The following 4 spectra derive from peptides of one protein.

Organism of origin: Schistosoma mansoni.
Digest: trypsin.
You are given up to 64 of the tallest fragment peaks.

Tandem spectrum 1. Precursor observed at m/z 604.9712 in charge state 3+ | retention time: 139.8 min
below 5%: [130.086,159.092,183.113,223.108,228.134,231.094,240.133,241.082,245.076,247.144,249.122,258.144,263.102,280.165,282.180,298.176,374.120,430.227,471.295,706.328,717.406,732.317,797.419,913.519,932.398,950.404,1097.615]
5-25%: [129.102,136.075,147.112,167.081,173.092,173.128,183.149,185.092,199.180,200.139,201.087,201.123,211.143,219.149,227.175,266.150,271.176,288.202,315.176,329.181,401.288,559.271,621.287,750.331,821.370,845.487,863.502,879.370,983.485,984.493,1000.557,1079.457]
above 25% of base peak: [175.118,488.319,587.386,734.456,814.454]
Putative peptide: AEKTEFDEEFVSLLR 99%
Peaks accounted for:
173.092  a2+
173.128  int(SL-CO)
175.118  y1+
183.113  int(SL-H2O)
199.180  int(LL-CO)
201.087  b2+
201.123  int(SL)
219.149  int(FV-CO)
227.175  int(LL)
240.133  int(EK-H2O)
245.076  int(DE)
247.144  int(FV)
258.144  int(EK)
263.102  int(FD)
271.176  y2-NH3+
288.202  y2+
329.181  b3+
374.120  int(DEE)
401.288  y3+
430.227  b4+
471.295  y4-NH3+
488.319  y4+
559.271  b5+
587.386  y5+
734.456  y6+
821.370  b7+
845.487  y7-H2O+
863.502  y7+
932.398  b8-H2O+
950.404  b8+
1079.457  b9+

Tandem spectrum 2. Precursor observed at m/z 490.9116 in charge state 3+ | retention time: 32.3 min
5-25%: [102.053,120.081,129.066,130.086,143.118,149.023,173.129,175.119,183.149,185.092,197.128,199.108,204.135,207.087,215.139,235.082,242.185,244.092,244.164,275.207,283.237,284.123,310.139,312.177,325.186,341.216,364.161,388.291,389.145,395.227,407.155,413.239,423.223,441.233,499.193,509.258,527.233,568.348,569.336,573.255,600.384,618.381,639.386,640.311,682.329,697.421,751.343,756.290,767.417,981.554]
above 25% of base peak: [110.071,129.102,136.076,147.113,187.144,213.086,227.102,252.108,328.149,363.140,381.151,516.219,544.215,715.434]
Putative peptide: HNEYPDPETLKK 99%
Peaks accounted for:
110.071  imm(H)
129.102  y1-H2O+
130.086  y1-NH3+
136.076  imm(Y)
147.113  y1+
185.092  int(PD-CO)
187.144  int(TL-CO)
197.128  int(TL-H2O)
199.108  int(PE-CO)
213.086  int(PD)
215.139  int(TL)
227.102  int(PE)
235.082  b2-NH3+
242.185  int(LK)
244.092  int(NE)
252.108  b2+
275.207  y2+
310.139  int(PDP)
328.149  int(PET)
363.140  b3-H2O+
381.151  b3+
388.291  y3+
389.145  int(NEY-H2O)
407.155  int(NEY)
441.233  int(PETL)
516.219  a4+
544.215  b4+
618.381  y5+
697.421  y6-H2O+
715.434  y6+
756.290  b6+

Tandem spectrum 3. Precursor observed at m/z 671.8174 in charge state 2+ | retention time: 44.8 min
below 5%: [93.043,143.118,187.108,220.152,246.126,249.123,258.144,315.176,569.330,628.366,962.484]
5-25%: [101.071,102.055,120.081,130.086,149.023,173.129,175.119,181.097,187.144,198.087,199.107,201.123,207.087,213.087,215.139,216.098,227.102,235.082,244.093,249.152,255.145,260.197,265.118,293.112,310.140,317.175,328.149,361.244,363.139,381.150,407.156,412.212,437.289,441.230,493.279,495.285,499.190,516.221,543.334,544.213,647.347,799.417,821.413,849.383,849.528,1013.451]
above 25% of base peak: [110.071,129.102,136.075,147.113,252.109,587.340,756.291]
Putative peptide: HNEYPDPETLK 99%
Peaks accounted for:
102.055  imm(E)
110.071  imm(H)
129.102  y1-H2O+
130.086  y1-NH3+
136.075  imm(Y)
147.113  y1+
187.144  int(TL-CO)
199.107  int(PE-CO)
213.087  int(PD)
215.139  int(TL)
216.098  int(NE-CO)
227.102  int(PE)
235.082  b2-NH3+
244.093  int(NE)
252.109  b2+
260.197  y2+
265.118  int(EY-CO)
293.112  int(EY)
310.140  int(PDP)
328.149  int(PET)
361.244  y3+
363.139  b3-H2O+
381.150  b3+
407.156  int(NEY)
516.221  a4+
544.213  b4+
569.330  y5-H2O+
587.340  y5+
756.291  b6+
799.417  y7+
962.484  y8+

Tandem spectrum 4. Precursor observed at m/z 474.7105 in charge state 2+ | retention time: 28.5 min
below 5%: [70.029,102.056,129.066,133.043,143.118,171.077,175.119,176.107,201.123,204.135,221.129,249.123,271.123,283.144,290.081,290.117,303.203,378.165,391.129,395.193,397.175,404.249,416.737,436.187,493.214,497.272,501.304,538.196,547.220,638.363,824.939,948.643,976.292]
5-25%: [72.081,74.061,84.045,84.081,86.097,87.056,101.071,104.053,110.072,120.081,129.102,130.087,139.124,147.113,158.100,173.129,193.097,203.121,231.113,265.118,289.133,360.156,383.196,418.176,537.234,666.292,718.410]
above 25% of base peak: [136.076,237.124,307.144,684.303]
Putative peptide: TYFTEC[Carbamidomethyl]K 99%
Peaks accounted for:
74.061  a1+
84.045  imm(E-H2O)
84.081  imm(K-NH3)
102.056  imm(E)
120.081  imm(F)
129.102  y1-H2O+
130.087  y1-NH3+
133.043  imm(C(cam))
136.076  imm(Y)
147.113  y1+
221.129  int(FT-CO)
231.113  int(FT-H2O)
237.124  a2+
249.123  int(FT)
265.118  b2+
289.133  y2-H2O+
290.081  int(EC[Carbamidomethyl])
290.117  y2-NH3+
307.144  y2+
360.156  int(FTE-H2O)
378.165  int(FTE)
391.129  int(TEC[Carbamidomethyl])
418.176  y3-H2O+
436.187  y3+
537.234  y4+
538.196  int(FTEC[Carbamidomethyl])
666.292  y5-H2O+
684.303  y5+

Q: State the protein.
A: Putative endophilin B1 (A0A3Q0KS21).

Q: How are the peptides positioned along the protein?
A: AEKTEFDEEFVSLLR (26-40), HNEYPDPETLK (182-192), HNEYPDPETLKK (182-193), TYFTECK (235-241).

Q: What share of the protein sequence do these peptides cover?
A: 34 of the 255 residues, or 13%.